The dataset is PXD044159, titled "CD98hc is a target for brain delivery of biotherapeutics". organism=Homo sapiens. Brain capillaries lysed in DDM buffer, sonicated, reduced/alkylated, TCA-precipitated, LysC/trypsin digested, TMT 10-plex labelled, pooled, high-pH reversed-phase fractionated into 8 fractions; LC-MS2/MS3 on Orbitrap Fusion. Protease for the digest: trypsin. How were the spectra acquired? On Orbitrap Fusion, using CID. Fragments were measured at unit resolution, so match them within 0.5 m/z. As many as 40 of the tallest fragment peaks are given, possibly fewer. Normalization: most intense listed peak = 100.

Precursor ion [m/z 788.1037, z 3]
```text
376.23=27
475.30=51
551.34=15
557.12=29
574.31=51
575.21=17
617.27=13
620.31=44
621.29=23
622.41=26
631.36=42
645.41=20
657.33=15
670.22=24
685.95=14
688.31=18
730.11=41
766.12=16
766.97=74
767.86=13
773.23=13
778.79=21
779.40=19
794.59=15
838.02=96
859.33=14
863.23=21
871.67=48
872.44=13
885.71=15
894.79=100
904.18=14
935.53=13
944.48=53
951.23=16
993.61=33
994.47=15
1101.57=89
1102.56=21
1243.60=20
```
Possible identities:
1) EGM[Oxidation]QLISEK[TMT6plex]PETEAVVK[TMT6plex], 99%
Mods: oxidation on M3, a TMT 6/10/11-plex tag on K9 and a TMT 6/10/11-plex tag on K17
Formula: C97[13C]8H178N22[15N]2O34S
Monoisotopic mass: 2361.2867 Da
Mass error: +1.1 ppm
Protein: Spectrin beta chain, non-erythrocytic 1 (SPTBN1, Q01082)
Species: Homo sapiens
Measured neutral mass: 2361.289 Da
Residues whose order the peaks leave open: E1-Q4, P10-E13
Peak labels:
376.23  y1
475.30  y2
574.31  y3
645.41  y4
1101.57  y8
551.34  y8++
730.11  y9++
794.59  y10++
838.02  y11++
951.23  y13++
688.31  b6
631.36  b9++
859.33  b13++
944.48  b15++
557.12  b5-H2O
670.22  b6-H2O
1243.60  b9-H2O
622.41  b9-H2O++
935.53  b15-H2O++
894.79  y12++ or b14++
1102.56  y8 13C